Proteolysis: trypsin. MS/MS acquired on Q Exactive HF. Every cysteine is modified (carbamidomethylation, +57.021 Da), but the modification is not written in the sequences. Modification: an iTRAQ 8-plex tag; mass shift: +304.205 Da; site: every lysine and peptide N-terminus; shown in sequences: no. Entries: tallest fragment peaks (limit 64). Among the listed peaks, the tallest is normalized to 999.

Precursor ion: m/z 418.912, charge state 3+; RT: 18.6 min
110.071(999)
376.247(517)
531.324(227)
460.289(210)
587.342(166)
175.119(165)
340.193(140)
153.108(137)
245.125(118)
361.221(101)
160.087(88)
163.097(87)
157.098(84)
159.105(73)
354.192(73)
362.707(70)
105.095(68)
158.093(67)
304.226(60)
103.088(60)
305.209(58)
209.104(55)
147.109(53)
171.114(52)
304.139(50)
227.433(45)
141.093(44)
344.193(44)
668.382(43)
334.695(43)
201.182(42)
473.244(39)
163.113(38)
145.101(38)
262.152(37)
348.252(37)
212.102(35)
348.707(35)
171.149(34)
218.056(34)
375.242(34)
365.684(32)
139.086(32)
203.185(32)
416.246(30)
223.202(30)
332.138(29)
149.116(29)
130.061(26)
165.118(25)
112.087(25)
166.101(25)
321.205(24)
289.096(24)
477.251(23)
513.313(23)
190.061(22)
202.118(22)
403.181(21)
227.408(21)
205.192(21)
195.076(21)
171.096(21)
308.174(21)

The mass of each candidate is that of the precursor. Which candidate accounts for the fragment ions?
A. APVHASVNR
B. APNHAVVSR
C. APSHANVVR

Option: B; peptide: APNHAVVSR. How many b and y ions does each candidate match? 2 for A, 10 for B and 2 for C.

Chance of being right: 99%
Labelled peaks:
110.071,immonium H
376.247,b1+
531.324,y5+
460.289,y4+
587.342,b3+
175.119,y1+
245.125,y2-NH3+
361.221,y3+
354.192,b4-NH3++
362.707,b4++
158.093,y1-NH3+
209.104,int(HA)
171.114,int(AV)
344.193,y3-NH3+
668.382,y6+
334.695,y6++
262.152,y2+
348.252,a1+
212.102,int(PN)
112.087,immonium R-NH3
513.313,y5-H2O+
308.174,int(HAV)